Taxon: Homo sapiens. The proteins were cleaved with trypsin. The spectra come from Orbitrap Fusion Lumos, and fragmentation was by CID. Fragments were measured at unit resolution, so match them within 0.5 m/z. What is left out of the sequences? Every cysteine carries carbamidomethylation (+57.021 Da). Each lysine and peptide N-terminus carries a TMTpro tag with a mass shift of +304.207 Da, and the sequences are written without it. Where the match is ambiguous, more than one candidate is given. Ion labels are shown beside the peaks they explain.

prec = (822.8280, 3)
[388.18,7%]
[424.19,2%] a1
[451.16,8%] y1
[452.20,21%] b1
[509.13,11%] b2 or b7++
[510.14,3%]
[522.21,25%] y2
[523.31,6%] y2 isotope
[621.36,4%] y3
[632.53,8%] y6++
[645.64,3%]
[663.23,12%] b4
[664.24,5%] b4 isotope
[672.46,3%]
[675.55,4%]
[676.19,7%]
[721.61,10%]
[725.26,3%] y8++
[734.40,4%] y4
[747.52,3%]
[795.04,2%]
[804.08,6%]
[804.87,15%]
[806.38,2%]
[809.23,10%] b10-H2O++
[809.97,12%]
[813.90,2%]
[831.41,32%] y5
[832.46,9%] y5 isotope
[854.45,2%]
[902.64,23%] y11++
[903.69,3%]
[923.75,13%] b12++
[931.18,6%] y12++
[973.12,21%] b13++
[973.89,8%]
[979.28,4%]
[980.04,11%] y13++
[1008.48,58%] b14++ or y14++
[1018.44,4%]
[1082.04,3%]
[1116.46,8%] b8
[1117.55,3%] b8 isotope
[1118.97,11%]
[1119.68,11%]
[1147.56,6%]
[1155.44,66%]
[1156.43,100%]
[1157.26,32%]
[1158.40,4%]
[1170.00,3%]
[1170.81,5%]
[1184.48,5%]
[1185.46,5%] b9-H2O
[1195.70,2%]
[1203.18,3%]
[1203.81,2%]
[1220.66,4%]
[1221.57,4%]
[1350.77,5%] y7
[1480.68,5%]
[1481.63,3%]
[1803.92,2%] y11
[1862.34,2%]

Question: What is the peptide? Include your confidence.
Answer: FGPGPPCVSKPLVAK (high)